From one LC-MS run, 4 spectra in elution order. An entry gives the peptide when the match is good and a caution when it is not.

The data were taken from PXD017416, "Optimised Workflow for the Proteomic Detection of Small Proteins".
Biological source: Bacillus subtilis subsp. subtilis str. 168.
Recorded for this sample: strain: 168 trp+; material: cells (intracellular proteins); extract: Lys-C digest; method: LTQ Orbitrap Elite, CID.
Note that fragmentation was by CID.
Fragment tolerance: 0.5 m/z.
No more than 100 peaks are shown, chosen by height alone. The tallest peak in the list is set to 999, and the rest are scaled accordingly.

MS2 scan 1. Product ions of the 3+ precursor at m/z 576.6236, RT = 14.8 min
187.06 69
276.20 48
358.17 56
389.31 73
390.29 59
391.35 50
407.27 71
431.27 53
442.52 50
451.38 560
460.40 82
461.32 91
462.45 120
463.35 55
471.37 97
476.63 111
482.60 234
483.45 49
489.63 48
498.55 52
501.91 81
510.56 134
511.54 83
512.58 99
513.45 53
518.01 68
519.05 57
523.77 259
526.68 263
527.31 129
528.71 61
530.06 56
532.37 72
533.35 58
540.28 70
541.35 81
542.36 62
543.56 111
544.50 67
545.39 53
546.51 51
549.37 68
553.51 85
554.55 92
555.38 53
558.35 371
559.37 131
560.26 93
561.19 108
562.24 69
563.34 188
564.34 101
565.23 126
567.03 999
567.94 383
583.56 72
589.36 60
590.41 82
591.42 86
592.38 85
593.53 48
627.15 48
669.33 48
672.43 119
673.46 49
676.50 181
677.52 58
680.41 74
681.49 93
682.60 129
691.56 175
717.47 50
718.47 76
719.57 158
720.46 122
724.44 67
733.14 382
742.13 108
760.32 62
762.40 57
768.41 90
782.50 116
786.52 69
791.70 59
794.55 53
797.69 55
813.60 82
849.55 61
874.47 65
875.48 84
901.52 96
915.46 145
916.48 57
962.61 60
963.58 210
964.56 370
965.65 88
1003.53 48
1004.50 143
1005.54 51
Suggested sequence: RTVE[Carbamidomethyl]ENEHISETVK (55%); else RTVEE[Carbamidomethyl]NEHISETVK (15%)
These differ only in where the modification sits.
Neutral mass: 1726.849 Da
Annotated peaks for the first candidate:
* 407.27 = y(7) 2+
* 526.68 = b(8) 2+
* 563.34 = y(5)
* 672.43 = b(5)
* 673.46 = b(5) isotope
* 676.50 = y(6)
* 677.52 = y(6) isotope
* 682.60 = b(11)-H2O 2+
* 691.56 = b(11) 2+
* 733.14 = b(12)-H2O 2+
* 742.13 = b(12) 2+
* 768.41 = b(6)-H2O
* 782.50 = b(13)-H2O 2+
* 813.60 = y(7)
* 915.46 = b(7)
* 916.48 = b(7) isotope

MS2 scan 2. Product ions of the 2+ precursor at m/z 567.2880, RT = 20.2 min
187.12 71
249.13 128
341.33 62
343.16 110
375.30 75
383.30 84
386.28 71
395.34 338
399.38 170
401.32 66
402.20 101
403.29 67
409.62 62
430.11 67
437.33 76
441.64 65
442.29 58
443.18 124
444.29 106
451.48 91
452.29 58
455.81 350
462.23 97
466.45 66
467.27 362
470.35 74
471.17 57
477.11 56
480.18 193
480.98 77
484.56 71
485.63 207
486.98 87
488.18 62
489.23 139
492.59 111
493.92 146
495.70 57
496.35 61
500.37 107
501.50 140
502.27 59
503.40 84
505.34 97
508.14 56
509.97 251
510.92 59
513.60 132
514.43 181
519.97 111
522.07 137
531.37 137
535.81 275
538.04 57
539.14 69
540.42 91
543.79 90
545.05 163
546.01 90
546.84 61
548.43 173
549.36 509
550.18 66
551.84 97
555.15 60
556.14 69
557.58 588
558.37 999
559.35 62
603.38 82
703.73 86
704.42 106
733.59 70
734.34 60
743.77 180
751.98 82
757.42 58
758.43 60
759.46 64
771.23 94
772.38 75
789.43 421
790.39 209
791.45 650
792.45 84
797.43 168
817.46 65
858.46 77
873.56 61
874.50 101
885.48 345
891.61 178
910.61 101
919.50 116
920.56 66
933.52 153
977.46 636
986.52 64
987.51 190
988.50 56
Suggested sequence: GVGESTDIVQ[Deamidated]K (99%)
Calculated mass: 1132.5612 Da; Neutral mass: 1132.561 Da
Annotated peaks:
* 343.16 = b(4)
* 375.30 = y(3)
* 430.11 = b(5)
* 470.35 = y(4)-H2O
* 489.23 = y(9) 2+
* 531.37 = b(6)
* 558.37 = precursor-H2O 2+
* 603.38 = y(5)
* 704.42 = y(6)
* 759.46 = b(8)
* 791.45 = y(7)
* 792.45 = y(7) isotope
* 858.46 = b(9)
* 977.46 = y(9)
* 987.51 = b(10)
* 988.50 = b(10) isotope

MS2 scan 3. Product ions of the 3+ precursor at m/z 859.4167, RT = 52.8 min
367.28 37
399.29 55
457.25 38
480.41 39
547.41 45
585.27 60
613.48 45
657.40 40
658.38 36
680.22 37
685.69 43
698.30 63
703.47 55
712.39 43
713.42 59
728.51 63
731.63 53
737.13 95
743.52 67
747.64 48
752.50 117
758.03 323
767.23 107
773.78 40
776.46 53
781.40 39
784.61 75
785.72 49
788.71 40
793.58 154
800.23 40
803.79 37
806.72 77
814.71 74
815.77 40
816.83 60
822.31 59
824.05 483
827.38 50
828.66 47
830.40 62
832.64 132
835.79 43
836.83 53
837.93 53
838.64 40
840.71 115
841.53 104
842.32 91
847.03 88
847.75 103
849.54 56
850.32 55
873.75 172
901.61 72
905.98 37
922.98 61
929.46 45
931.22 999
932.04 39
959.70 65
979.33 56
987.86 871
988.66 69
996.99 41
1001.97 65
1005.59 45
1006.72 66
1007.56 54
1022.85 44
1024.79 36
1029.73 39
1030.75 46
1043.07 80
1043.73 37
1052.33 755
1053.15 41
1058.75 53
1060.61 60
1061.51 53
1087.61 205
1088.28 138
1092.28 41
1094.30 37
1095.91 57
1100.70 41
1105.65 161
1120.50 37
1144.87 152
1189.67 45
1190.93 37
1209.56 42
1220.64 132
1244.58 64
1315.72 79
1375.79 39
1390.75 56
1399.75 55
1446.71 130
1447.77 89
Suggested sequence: ASENAEIDVPQAMVDTELDRMLK with an M+1 precursor (65%); else ASENAEIDVPQ[Deamidated]AMVDTELDRMLK (5%)
A deamidated peptide is hard to tell from a heavier isotope of the unmodified one.
Neutral mass: 2575.228 Da (M+1 peak)
Annotated peaks for the first candidate:
* 547.41 = y(4)
* 824.05 = y(14) 2+
* 830.40 = b(8)
* 873.75 = y(15) 2+
* 929.46 = b(9)
* 931.22 = y(16) 2+
* 987.86 = y(17) 2+
* 1005.59 = y(8)
* 1052.33 = y(18) 2+
* 1087.61 = y(19) 2+
* 1120.50 = y(9)
* 1144.87 = y(20) 2+

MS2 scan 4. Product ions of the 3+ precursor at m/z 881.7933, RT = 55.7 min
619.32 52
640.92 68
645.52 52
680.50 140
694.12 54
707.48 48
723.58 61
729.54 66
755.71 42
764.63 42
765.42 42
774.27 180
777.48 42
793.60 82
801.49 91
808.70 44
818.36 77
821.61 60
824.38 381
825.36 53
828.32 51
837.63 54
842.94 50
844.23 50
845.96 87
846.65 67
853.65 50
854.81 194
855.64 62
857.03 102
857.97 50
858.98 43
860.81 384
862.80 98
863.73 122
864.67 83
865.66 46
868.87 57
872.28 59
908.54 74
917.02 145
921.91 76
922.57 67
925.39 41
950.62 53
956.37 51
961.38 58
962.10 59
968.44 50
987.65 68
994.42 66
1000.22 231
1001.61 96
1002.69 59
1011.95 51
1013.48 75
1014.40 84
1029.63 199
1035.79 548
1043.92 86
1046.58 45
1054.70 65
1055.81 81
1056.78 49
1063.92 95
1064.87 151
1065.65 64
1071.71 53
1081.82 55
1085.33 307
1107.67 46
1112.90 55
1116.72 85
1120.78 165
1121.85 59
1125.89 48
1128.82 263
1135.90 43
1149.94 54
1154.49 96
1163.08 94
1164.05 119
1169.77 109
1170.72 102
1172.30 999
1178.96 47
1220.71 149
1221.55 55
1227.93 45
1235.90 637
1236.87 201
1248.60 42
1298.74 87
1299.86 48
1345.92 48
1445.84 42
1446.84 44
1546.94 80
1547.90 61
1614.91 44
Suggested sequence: SGGVSSVADLEALARNEADGVSGAIIGK (99%)
Calculated mass: 2642.3511 Da; Neutral mass: 2642.358 Da
Annotated peaks:
* 707.48 = b(15) 2+
* 729.54 = y(15) 2+
* 801.49 = y(9)
* 821.61 = y(17) 2+
* 950.62 = b(20) 2+
* 987.65 = y(11)
* 1000.22 = y(20) 2+ or b(21) 2+
* 1035.79 = y(21) 2+
* 1043.92 = b(22) 2+
* 1085.33 = y(22) 2+
* 1107.67 = b(24) 2+
* 1116.72 = y(12)
* 1128.82 = y(23) 2+
* 1163.08 = y(24)-H2O 2+
* 1164.05 = b(25) 2+
* 1172.30 = y(24) 2+
* 1220.71 = b(26) 2+